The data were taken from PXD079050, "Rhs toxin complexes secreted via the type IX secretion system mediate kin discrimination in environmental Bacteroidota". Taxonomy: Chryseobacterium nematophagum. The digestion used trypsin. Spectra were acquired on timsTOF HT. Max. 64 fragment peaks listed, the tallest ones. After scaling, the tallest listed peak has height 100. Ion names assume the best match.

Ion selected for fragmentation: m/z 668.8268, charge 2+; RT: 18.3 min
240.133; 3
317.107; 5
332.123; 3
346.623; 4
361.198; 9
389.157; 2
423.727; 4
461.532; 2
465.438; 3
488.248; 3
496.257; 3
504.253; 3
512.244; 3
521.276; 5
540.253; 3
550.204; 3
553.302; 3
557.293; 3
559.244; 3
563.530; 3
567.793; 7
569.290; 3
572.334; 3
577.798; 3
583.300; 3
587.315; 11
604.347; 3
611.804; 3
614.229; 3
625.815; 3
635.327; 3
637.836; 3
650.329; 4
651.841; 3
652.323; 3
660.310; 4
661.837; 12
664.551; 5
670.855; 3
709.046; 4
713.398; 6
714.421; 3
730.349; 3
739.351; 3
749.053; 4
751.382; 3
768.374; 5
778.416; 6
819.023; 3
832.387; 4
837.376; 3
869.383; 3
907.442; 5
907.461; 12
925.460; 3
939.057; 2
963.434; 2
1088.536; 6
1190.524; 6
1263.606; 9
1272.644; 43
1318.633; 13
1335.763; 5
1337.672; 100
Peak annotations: y4 = 521.276, y5 = 650.329, y6 = 778.416, y7 = 907.461, y9++ = 567.793, b3 = 317.107, b5 = 559.244, b10 = 1190.524, y4-NH3 = 504.253, y6-CH4SO = 714.421, p-NH3++ = 660.310
Candidate: SDNLEKEM(ox)VQK, strong, 90%
Calculated mass: 1335.6340 Da; Precursor mass error: +3.7 ppm; Intensity explained: 14%; Precursor neutral mass: 1335.639 Da